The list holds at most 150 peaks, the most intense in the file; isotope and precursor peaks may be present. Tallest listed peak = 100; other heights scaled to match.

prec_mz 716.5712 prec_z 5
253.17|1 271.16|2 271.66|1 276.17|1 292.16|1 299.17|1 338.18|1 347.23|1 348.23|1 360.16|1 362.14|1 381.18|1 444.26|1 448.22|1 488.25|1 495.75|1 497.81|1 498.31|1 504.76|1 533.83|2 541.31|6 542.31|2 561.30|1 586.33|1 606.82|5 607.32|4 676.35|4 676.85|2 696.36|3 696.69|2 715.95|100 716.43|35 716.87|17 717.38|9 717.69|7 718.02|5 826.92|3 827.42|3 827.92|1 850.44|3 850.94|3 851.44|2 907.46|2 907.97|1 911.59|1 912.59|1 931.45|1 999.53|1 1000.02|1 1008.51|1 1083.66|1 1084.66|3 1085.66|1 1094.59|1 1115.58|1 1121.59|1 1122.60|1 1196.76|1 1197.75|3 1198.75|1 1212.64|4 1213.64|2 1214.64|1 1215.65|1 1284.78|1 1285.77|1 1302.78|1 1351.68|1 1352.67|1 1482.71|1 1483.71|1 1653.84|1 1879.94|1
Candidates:
1) LEEERHTLITEMVALNPDFKPPADYKPPATR	fairly high
Mods: none; Calculated monoisotopic mass: 3577.8239 Da; Organism: Mus musculus; Order not shown by the fragments: L1-T7, T10-E11, M12-V13, P17-K20, P22-K26, P28-R31
What each peak is: y5++ at 271.16; y5++ 13C at 271.66; internal FK at 276.17; internal YK at 292.16; internal ALN at 299.17; internal EMV at 360.16; internal TEM at 362.14; internal PPAD at 381.18; y4 at 444.26; b7++ at 448.22; internal PDFK at 488.25; b8-H2O++ at 495.75; b8++ at 504.76; y5 at 541.31; y5 13C at 542.31; b9++ at 561.30; y11++ at 606.82; y11++ 13C at 607.32; b11++ at 676.35; b11++ 13C at 676.85; b14++ at 826.92; b14++ 13C at 827.42; b14++ 13C2 at 827.92; y15++ at 850.44; y15++ 13C at 850.94; y15++ 13C2 at 851.44; y16++ at 907.46; y16++ 13C at 907.97; y18++ at 999.53; b8 at 1008.51; y10 at 1115.58; b9 at 1121.59; b9 13C at 1122.60; y11 at 1212.64; y11 13C at 1213.64; y11 13C2 at 1214.64; b11 at 1351.68; b16 at 1879.94

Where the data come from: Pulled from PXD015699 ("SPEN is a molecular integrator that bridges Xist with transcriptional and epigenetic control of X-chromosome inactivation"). Species: Mus musculus. The sample: material: nuclear extract; extract: GFP-trap immunoprecipitate. Peptides were produced with trypsin as the protease. The mass spectrometer used was Q Exactive HF-X, with HCD as the fragmentation method.